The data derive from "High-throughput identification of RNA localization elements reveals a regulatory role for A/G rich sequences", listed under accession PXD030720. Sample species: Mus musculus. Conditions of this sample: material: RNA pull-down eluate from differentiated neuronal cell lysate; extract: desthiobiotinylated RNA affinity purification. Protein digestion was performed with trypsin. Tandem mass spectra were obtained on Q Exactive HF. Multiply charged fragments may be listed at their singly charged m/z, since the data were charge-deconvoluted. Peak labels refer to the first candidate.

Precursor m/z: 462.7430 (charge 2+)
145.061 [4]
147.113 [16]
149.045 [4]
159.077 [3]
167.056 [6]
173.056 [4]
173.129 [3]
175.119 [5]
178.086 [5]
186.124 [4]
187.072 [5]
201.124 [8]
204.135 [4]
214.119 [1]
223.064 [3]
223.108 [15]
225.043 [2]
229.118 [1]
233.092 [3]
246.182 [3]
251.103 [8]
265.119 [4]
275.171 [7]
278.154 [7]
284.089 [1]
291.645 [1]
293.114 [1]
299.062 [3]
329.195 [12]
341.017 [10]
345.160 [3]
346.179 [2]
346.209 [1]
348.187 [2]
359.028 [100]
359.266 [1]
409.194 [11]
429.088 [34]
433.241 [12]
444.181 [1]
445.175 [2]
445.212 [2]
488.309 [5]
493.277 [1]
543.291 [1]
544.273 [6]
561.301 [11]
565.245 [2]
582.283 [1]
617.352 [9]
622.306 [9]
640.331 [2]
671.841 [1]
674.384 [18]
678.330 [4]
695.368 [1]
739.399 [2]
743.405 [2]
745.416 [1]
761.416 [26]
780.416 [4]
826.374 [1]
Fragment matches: 147.113 y1; 186.124 y2-H2O; 204.135 y2; 223.108 a2; 233.092 b2-H2O; 251.103 b2; 275.171 y3; 346.179 b3-H2O; 346.209 y4; 433.241 y5; 543.291 y6-H2O; 544.273 y6-NH3; 561.301 y6; 674.384 y7; 743.405 y8-H2O; 761.416 y8
Call: YSLQSAAGK
Probability: 99%
Modifications: none; Formula: C40H65N11O14; Theoretical neutral mass: 923.4712 Da; Bonds covered: 8 of 8; From protein: Sister chromatid cohesion protein PDS5 homolog B (Pds5b, Q4VA53); Taxon: Mus musculus; Precursor neutral mass: 923.471 Da; Stretches of unproven order: none